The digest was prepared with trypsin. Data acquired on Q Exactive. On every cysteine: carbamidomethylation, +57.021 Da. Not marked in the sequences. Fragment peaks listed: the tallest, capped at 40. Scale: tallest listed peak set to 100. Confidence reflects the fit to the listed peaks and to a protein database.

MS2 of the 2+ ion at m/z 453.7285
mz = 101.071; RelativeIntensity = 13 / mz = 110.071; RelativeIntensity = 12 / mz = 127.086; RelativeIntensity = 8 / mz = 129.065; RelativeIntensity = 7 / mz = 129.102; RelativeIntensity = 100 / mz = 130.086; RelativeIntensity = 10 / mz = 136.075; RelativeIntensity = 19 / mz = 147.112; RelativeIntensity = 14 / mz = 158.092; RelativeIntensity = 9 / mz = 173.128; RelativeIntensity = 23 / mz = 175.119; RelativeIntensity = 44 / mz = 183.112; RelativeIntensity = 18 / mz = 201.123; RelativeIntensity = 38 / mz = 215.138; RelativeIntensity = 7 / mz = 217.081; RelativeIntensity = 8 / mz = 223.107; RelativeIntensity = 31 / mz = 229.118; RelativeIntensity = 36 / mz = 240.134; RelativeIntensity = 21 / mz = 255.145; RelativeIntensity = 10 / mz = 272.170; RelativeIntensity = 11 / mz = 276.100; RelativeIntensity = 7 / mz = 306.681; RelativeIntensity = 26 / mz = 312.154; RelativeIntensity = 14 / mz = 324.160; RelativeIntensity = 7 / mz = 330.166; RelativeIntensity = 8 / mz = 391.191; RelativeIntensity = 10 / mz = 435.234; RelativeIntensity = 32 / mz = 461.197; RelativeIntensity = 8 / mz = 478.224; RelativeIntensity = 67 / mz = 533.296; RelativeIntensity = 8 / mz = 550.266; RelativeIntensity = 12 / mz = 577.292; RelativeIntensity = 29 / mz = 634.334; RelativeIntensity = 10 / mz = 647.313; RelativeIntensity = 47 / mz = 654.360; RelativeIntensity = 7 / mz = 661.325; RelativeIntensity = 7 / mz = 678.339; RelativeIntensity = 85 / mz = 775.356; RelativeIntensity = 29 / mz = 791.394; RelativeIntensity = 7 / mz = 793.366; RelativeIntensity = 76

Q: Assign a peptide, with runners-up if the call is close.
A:
#1 IDTVSSER (0.99)

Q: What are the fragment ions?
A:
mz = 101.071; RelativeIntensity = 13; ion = none / mz = 110.071; RelativeIntensity = 12; ion = none / mz = 127.086; RelativeIntensity = 8; ion = none / mz = 129.065; RelativeIntensity = 7; ion = none / mz = 129.102; RelativeIntensity = 100; ion = none / mz = 130.086; RelativeIntensity = 10; ion = none / mz = 136.075; RelativeIntensity = 19; ion = none / mz = 147.112; RelativeIntensity = 14; ion = none / mz = 158.092; RelativeIntensity = 9; ion = y1-NH3 / mz = 173.128; RelativeIntensity = 23; ion = none / mz = 175.119; RelativeIntensity = 44; ion = y1 / mz = 183.112; RelativeIntensity = 18; ion = none / mz = 201.123; RelativeIntensity = 38; ion = a2 / mz = 215.138; RelativeIntensity = 7; ion = none / mz = 217.081; RelativeIntensity = 8; ion = int(DT) / mz = 223.107; RelativeIntensity = 31; ion = none / mz = 229.118; RelativeIntensity = 36; ion = b2 / mz = 240.134; RelativeIntensity = 21; ion = none / mz = 255.145; RelativeIntensity = 10; ion = none / mz = 272.170; RelativeIntensity = 11; ion = none / mz = 276.100; RelativeIntensity = 7; ion = none / mz = 306.681; RelativeIntensity = 26; ion = none / mz = 312.154; RelativeIntensity = 14; ion = b3-H2O / mz = 324.160; RelativeIntensity = 7; ion = none / mz = 330.166; RelativeIntensity = 8; ion = b3 / mz = 391.191; RelativeIntensity = 10; ion = y3 / mz = 435.234; RelativeIntensity = 32; ion = none / mz = 461.197; RelativeIntensity = 8; ion = y4-NH3 / mz = 478.224; RelativeIntensity = 67; ion = y4 / mz = 533.296; RelativeIntensity = 8; ion = none / mz = 550.266; RelativeIntensity = 12; ion = none / mz = 577.292; RelativeIntensity = 29; ion = y5 / mz = 634.334; RelativeIntensity = 10; ion = none / mz = 647.313; RelativeIntensity = 47; ion = none / mz = 654.360; RelativeIntensity = 7; ion = none / mz = 661.325; RelativeIntensity = 7; ion = none / mz = 678.339; RelativeIntensity = 85; ion = y6 / mz = 775.356; RelativeIntensity = 29; ion = y7-H2O / mz = 791.394; RelativeIntensity = 7; ion = none / mz = 793.366; RelativeIntensity = 76; ion = y7

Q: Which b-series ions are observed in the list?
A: b2 and b3.

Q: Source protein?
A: Flagellin (A0A4Y5N1H5), residues 253 to 260 (shared; other genes: 3).

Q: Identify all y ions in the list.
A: y1, y3, y4, y5, y6 and y7.

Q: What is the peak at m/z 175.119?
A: The peak at m/z 175.119 comes from y1, that is, the last residue (R), charge 1+.